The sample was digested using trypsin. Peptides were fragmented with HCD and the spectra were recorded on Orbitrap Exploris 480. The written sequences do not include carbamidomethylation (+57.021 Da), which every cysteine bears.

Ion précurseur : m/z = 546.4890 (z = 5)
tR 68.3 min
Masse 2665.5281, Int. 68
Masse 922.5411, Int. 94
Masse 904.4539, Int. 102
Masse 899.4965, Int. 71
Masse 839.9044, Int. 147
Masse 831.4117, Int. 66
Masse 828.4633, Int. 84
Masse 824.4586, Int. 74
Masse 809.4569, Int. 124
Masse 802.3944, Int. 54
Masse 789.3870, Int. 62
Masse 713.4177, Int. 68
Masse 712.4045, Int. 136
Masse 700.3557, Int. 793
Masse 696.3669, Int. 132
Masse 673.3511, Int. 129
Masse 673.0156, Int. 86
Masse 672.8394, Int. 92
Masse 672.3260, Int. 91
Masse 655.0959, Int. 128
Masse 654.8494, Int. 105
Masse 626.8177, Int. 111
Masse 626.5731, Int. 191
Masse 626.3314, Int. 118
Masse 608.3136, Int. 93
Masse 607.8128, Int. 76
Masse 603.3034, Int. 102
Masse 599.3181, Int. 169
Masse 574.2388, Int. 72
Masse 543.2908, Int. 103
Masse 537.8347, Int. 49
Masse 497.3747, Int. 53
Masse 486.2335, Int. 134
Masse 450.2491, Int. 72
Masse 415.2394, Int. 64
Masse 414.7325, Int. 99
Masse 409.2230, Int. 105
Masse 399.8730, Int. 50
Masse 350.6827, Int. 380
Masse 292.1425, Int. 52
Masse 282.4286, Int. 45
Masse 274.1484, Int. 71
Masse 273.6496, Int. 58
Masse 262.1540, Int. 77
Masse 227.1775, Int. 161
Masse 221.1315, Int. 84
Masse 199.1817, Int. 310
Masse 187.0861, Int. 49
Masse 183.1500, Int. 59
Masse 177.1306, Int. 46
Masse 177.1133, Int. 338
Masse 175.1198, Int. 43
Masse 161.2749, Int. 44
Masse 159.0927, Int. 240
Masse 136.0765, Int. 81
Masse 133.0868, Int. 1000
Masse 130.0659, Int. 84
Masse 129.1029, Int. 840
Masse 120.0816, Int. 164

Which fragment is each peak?
175.1198 → y(1) +R
262.1540 → y(2) +S
409.2230 → y(3) +F
273.6496 → y(4) 2+ +H
603.3034 → y(5) +G
700.3557 → y(6) +P
350.6827 → y(6) 2+
828.4633 → y(7) +K
414.7325 → y(7) 2+
899.4965 → y(8) +A
450.2491 → y(8) 2+
543.2908 → y(9) 2+ +W
607.8128 → y(10) 2+ +E
672.3260 → y(11) 2+ +E
789.3870 → y(13) 2+ +SF
839.9044 → y(14) 2+ +T
673.0156 → y(17) 3+ +PIK
227.1775 → b(2) +IL
712.4045 → b(6)
809.4569 → b(7) +P
922.5411 → b(8) +I
199.1817 → a(2)
292.1425 → PGH internal
486.2335 → VDRD internal
120.0816 → imm(F)
159.0927 → imm(W)
608.3136 → y(10) 2+ 13C
673.3511 → y(17) 3+ 13C

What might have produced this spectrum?
ILVDRDPIKTSFEEWAKPGHFSR (prob. 99%)

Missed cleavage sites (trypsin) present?
2, after R5 and K9.